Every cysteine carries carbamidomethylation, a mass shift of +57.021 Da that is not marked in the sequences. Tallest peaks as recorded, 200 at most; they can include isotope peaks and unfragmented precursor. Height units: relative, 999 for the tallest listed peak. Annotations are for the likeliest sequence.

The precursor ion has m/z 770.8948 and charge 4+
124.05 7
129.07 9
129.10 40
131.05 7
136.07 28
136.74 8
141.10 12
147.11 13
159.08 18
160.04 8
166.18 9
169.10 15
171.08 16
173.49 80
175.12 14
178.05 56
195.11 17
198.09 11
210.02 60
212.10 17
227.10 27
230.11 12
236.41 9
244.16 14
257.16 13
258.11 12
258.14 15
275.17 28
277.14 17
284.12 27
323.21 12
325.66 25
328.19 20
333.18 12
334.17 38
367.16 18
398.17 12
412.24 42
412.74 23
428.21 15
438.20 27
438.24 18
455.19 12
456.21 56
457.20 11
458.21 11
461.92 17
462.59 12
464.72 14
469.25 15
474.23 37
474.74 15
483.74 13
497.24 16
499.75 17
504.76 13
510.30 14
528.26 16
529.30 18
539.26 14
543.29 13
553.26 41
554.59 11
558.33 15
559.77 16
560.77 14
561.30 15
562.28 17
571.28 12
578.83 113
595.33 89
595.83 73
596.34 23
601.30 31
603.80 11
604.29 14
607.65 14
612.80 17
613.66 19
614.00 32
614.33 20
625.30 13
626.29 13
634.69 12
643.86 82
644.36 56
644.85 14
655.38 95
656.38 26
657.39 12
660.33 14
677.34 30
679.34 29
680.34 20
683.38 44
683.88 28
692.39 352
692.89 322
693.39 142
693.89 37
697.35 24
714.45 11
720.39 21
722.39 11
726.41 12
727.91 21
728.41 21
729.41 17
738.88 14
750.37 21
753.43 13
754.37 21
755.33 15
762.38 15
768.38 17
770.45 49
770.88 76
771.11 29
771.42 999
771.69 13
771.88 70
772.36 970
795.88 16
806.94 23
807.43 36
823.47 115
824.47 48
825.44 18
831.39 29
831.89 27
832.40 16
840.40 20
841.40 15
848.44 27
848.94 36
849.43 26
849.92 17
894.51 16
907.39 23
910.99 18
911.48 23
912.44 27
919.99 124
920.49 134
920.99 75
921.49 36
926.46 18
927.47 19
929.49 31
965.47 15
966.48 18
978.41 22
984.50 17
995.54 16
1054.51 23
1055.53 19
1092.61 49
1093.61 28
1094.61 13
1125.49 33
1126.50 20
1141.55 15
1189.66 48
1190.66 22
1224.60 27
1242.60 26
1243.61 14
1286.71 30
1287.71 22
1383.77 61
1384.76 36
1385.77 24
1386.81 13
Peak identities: 147.11 y(1) +K; 333.18 y(3) +GE; 558.33 y(5) +PK; 655.38 y(6) +P; 328.19 y(6)^2+; 726.41 y(7) +A; 823.47 y(8) +P; 412.24 y(8)^2+; 894.51 y(9) +A; 995.54 y(10) +T; 1092.61 y(11) +P; 1189.66 y(12) +P; 595.33 y(12)^2+; 1286.71 y(13) +P; 643.86 y(13)^2+; 1383.77 y(14) +P; 692.39 y(14)^2+; 461.92 y(14)^3+; 727.91 y(15)^2+ +A; 806.94 y(17)^2+ +GT; 919.99 y(19)^2+ +PE; 613.66 y(19)^3+; 984.50 y(32)^3+; 697.35 b(7); 768.38 b(8) +A; 926.46 b(10) +GT; 1054.51 b(12) +GA; 1141.55 b(13) +S; 571.28 b(13)^2+; 1242.60 b(14) +T; 129.10 y(1)-H2O; 258.14 y(2)-H2O; 683.38 y(14)-H2O^2+; 910.99 y(19)-H2O^2+; 911.48 y(19)-NH3^2+; 679.34 b(7)-H2O; 750.37 b(8)-H2O; 965.47 b(11)-H2O; 483.74 b(11)-NH3^2+; 562.28 b(13)-H2O^2+; 1224.60 b(14)-H2O; 612.80 b(14)-H2O^2+; 840.40 b(19)-H2O^2+; 129.07 int AG; 141.10 int AP-CO; 159.08 int GT; 169.10 int AP; 195.11 int PP; 212.10 int AGT-H2O; 227.10 int PE; 230.11 int AGT; 284.12 int PEG; 323.21 int PPK; 456.21 int PEGTA; 553.26 int PEGTAP; 412.74 y(8)^2+ 13C; 595.83 y(12)^2+ 13C; 596.34 y(12)^2+ 13C2; 614.00 y(19)^3+ 13C; 614.33 y(19)^3+ 13C2; 644.36 y(13)^2+ 13C; 656.38 y(6) 13C; 657.39 y(6) 13C2; 680.34 b(7)-H2O 13C; 683.88 y(14)-H2O^2+ 13C; 692.89 y(14)^2+ 13C; 693.39 y(14)^2+ 13C2; 693.89 y(14)^2+ 13C3; 728.41 y(15)^2+ 13C; 824.47 y(8) 13C; 920.49 y(19)^2+ 13C; 920.99 y(19)^2+ 13C2; 921.49 y(19)^2+ 13C3; 927.47 b(10) 13C; 966.48 b(11)-H2O 13C; 1093.61 y(11) 13C; 1094.61 y(11) 13C2; 1190.66 y(12) 13C; 1243.61 b(14) 13C; 1287.71 y(13) 13C
Proposed sequence: EEGKGPVAGTGASTPEGTAPPPPTAPAPPKGEK - 99%
PTMs: none; Formula: C134H214N36O47; Theoretical neutral mass: 3079.5462 Da; Matched intensity: 45%; Bonds covered: 21 of 32; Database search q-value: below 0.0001; Protein match: Nonsense-mediated mRNA decay factor SMG9 (Smg9, Q9DB90); Taxon: Mus musculus; Precursor neutral mass: 3079.550 Da

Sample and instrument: Sample origin: Mus musculus. Cells lysed in 4% sodium deoxycholate, reduced with DTT, alkylated with iodoacetamide, trypsin digested overnight, SDC removed by TFA precipitation, desalted on Oasis HLB µElution plate; LC-MS/MS on Orbitrap Fusion Lumos. Digested with trypsin. Acquisition: HCD on Orbitrap Fusion Lumos.